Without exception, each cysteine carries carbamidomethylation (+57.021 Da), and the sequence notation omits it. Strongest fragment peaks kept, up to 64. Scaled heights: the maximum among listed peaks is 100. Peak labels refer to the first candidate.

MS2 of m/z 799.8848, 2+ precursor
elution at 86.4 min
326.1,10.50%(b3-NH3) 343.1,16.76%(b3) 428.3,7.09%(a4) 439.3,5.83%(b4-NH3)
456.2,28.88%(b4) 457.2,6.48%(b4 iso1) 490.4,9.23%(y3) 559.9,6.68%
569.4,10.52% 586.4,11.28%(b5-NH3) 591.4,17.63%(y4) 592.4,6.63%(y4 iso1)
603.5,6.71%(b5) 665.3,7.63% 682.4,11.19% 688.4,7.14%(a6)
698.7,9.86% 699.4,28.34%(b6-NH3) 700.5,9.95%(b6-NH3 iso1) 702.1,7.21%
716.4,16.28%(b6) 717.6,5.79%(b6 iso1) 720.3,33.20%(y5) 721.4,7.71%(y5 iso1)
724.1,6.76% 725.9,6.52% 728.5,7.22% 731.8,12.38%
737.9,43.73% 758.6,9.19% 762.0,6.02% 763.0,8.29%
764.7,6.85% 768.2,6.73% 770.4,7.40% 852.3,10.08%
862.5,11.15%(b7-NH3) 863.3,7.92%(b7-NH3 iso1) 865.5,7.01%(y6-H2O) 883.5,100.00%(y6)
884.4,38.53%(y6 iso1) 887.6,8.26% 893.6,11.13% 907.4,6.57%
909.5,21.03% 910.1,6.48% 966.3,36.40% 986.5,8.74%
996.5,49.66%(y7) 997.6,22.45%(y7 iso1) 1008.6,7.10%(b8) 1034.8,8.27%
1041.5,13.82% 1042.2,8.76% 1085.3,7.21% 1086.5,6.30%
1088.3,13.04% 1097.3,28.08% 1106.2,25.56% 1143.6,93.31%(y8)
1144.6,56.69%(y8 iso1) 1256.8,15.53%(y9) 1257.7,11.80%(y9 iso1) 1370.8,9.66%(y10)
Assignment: NNNIFIYETWER [high, 99%]
Chemical formula: C73H103N19O22; Theoretical neutral mass: 1597.7525 Da; Mass error: +1.6 ppm; Bond coverage: 8 of 11; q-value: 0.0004; Neutral mass: 1597.755 Da; Residues whose order the peaks leave open: W10-R12

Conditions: The study covers Mesomycoplasma hyopneumoniae 232 and Mycoplasma feriruminatoris. Washed cell pellets lysed in urea or SDS (FASP) buffer, reduced, alkylated, digested with Lys-C then trypsin, C18 desalted; nanoLC C18 120 min gradient on LTQ-Orbitrap Velos Pro, positive DDA top-20 CID. Experimental condition: strain: 232; material: cells; medium: Hayflick medium without glucose with 0.5% sodium pyruvate; time: 48 h growth. Cleaved with trypsin. Spectra from LTQ Orbitrap Velos, fragmentation method CID. Fragment m/z values are accurate only to about 0.5.